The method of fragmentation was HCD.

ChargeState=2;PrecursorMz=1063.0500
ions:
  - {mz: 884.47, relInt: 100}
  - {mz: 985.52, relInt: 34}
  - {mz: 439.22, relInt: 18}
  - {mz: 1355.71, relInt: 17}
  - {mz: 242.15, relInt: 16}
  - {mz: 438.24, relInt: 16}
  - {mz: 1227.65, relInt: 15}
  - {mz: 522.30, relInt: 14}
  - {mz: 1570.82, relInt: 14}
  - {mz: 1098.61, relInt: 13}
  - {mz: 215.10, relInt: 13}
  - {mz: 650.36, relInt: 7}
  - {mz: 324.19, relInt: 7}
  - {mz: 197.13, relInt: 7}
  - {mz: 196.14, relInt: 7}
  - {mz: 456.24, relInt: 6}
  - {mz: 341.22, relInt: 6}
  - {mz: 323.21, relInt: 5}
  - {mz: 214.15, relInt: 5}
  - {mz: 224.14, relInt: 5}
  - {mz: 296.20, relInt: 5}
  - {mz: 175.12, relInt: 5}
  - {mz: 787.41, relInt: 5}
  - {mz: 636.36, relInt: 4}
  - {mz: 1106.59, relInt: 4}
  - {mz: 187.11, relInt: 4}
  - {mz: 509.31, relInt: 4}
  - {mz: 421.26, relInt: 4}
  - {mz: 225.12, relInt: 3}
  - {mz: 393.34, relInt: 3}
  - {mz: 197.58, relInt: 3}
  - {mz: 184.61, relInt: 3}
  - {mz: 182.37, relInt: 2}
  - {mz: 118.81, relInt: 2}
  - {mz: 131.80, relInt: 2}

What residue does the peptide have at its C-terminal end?
Arginine [R].

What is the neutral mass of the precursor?
Computed: 2124.085 Da. Method: (m/z − 1.00728) × 2.

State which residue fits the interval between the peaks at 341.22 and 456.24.
The gap amounts to 115.02; the matching residue is aspartate (D) at residue mass 115.03.

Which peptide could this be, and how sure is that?
QLVDVNTGAELTPHQTFVR
How sure: 90%
Alternative assignments: nothing close

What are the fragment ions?
- y1, 175.12
- y3, 421.26
- y4, 522.30
- y5, 650.36
- y6, 787.41
- y7, 884.47
- y8, 985.52
- y9, 1098.61
- y10, 1227.65
- y12, 1355.71
- b2, 242.15
- b3, 341.22
- b4, 456.24
- b2-H2O, 224.14
- b2-NH3, 225.12
- b3-H2O, 323.21
- b3-NH3, 324.19
- b4-H2O, 438.24
- b4-NH3, 439.22
- a2, 214.15
- VD-CO internal, 187.11
- VD internal, 215.10

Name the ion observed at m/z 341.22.
m/z 341.22 is b3: the first 3 residues (QLV), charge 1+.

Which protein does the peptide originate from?
Dolichyl-diphosphooligosaccharide--protein glycosyltransferase subunit 2 (RPN2, P04844), residues 419 to 437.